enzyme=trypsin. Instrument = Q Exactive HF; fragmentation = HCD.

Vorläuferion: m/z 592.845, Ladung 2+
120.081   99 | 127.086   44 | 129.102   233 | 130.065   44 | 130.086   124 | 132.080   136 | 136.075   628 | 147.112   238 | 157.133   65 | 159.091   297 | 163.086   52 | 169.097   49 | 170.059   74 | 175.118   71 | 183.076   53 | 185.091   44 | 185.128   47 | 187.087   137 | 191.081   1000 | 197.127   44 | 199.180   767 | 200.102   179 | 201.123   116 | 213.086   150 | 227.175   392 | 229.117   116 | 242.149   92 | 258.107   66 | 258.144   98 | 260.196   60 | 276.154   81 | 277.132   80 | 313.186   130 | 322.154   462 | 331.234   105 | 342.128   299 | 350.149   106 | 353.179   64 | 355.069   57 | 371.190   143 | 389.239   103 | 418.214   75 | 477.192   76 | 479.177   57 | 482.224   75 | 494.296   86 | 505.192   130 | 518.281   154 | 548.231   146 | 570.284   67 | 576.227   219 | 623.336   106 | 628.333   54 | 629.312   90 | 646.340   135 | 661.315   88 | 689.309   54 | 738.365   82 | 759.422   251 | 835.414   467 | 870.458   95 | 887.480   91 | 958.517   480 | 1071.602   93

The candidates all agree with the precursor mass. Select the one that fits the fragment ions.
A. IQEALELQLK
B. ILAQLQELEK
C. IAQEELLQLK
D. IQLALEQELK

Candidate B.

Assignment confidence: 0.99
Fragment assignments: 129.10 [y(1)-H2O+], 130.09 [y(1)-NH3+], 147.11 [y(1)+], 199.18 [a(2)+], 227.18 [b(2)+], 258.14 [y(2)-H2O+], 276.15 [y(2)+], 313.19 [internal LAQ], 353.18 [internal LQE-H2O], 371.19 [internal LQE], 389.24 [y(3)+], 518.28 [y(4)+], 628.33 [y(5)-H2O+], 629.31 [y(5)-NH3+], 646.34 [y(5)+], 759.42 [y(6)+], 870.46 [y(7)-NH3+], 887.48 [y(7)+], 958.52 [y(8)+], 1071.60 [y(9)+]
Probable second peptide in the scan: YWPDEYALK, charge 2, m/z 592.78; its peaks: 260.20 [y(2)+], 331.23 [y(3)+], 350.15 [b(2)+], 494.30 [y(4)+], 623.34 [y(5)+], 738.37 [y(6)+], 835.41 [y(7)+]